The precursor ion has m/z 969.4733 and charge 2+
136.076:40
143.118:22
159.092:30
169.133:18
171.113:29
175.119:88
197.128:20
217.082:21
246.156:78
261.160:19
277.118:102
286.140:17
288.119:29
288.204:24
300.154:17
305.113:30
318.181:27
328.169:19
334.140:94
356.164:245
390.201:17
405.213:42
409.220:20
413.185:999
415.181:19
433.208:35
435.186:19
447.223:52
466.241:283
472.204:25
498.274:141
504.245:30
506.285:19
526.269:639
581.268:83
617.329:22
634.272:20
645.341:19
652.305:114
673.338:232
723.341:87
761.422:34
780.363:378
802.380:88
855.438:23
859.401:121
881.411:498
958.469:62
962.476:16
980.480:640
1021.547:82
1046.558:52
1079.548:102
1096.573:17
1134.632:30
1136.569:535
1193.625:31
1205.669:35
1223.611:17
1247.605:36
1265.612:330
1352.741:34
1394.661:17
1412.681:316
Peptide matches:
1. C(pyrocam)VLGLFEGVVTGAADGYAR - 0.70
Neutral mass: 1936.932 Da
Peak annotations:
413.185 b4
980.480 y10
526.269 b5
1136.569 y12
881.411 y9
780.363 y8
1265.612 y13
1412.681 y14
466.241 y4
356.164 b3
673.338 b6
498.274 a5
859.401 b8
652.305 y6
277.118 internal FE
1079.548 y11
334.140 internal FEG
175.119 y1
802.380 b7
723.341 y7
581.268 y5
246.156 y2
958.469 b9
447.223 internal GLFE
136.076 imm Y
1247.605 y13-H2O
433.208 internal FEGV
171.113 internal LG
318.181 internal GLF
143.118 internal LG-CO
409.220 y3
261.160 internal LF
328.169 a3
645.341 a6
1394.661 y14-H2O
390.201 internal LFE
286.140 internal EGV
962.476 y10-H2O

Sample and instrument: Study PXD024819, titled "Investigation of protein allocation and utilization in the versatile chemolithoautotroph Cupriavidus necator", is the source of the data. Derived from Cupriavidus necator H16. Conditions of this sample: strain: H16 (DSM 428); genome: GCA_000009285.2; material: whole cells; setting: chemostat steady state; medium: minimal medium, ammonium limitation (fructose carbon source); dilution rate: 0.20 per hour. Proteins were cut into peptides with trypsin. Spectra from Q Exactive HF, fragmentation method HCD.